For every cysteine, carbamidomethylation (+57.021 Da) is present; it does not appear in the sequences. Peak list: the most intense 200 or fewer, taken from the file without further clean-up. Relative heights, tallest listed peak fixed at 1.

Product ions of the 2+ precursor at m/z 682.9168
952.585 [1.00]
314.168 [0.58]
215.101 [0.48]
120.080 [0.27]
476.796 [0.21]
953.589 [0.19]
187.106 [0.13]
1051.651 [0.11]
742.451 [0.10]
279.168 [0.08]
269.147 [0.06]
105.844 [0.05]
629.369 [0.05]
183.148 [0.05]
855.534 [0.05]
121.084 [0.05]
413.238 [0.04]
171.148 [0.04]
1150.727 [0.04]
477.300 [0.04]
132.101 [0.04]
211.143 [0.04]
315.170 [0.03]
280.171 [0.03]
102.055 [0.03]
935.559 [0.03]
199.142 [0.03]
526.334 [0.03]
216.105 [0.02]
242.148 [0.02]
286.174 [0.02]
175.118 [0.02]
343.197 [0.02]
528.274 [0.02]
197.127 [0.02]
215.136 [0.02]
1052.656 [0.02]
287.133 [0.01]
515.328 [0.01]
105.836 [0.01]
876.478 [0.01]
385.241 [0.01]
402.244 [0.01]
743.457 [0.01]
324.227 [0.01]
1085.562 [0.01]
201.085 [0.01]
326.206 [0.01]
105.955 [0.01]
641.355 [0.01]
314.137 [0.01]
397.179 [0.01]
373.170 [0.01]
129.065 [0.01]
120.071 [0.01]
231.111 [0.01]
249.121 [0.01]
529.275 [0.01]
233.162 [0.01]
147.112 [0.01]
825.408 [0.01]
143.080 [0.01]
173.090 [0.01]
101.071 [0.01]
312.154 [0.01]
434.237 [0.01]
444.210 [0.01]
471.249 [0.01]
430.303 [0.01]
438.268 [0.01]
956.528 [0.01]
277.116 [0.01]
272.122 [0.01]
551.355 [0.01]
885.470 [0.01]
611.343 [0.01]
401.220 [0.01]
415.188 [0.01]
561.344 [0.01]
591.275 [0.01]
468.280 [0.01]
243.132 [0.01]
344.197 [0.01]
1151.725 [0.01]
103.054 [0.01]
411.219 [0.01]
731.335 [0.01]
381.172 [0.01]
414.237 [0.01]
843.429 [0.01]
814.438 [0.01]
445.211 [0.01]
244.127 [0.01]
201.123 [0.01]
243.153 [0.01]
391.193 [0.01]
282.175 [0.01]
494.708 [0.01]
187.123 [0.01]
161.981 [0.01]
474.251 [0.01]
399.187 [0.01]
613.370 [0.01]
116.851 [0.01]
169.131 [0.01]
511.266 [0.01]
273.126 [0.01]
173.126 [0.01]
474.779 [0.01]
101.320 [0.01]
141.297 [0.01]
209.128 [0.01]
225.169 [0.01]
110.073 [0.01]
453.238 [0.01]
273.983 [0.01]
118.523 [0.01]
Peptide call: DVVVPLLNLNLR
Reliability: 0.99
Other candidates: none in contention
Modifications: none
Elemental formula: C62H109N17O17
Calculated mass: 1363.8187 Da
Error: +0.2 ppm
Matched intensity: 74%
Backbone bonds with an ion: 9 of 11
Precursor neutral mass: 1363.819 Da
Residues the ladder does not order: D1-V2, N10-L11
Assigned peaks:
m/z 169.131: VP-CO internal
m/z 171.148: VV-CO internal
m/z 175.118: y1
m/z 183.148: PL-CO internal
m/z 187.106: a2
m/z 197.127: VP internal
m/z 199.142: VV internal
m/z 211.143: PL internal
m/z 215.101: b2
m/z 216.105: b2 iso1
m/z 286.174: a3
m/z 314.168: b3
m/z 315.170: b3 iso1
m/z 324.227: PLL internal
m/z 385.241: a4
m/z 402.244: y3
m/z 413.238: b4
m/z 438.268: PLLN internal
m/z 468.280: y8-NH3^2
m/z 476.796: y8^2
m/z 477.300: y8^2 iso1
m/z 515.328: y4
m/z 526.334: y9^2
m/z 551.355: PLLNL internal
m/z 629.369: y5
m/z 742.451: y6
m/z 743.457: y6 iso1
m/z 855.534: y7
m/z 935.559: y8-NH3
m/z 952.585: y8
m/z 953.589: y8 iso1
m/z 1051.651: y9
m/z 1052.656: y9 iso1
m/z 1150.727: y10
m/z 1151.725: y10 iso1

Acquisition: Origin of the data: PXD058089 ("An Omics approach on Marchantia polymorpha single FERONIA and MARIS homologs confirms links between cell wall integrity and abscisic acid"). Sample origin: Marchantia polymorpha. Experimental condition: run type: fraction series; material: thallus with rhizoids; pooled conditions: Tak-1, Tak-2, Mpfer-1, Mpmri-1; extract: strong cation exchange fractionation; fraction: SCX fraction 6. The proteins had been digested by trypsin. Fragmentation: HCD; instrument: Q Exactive Plus.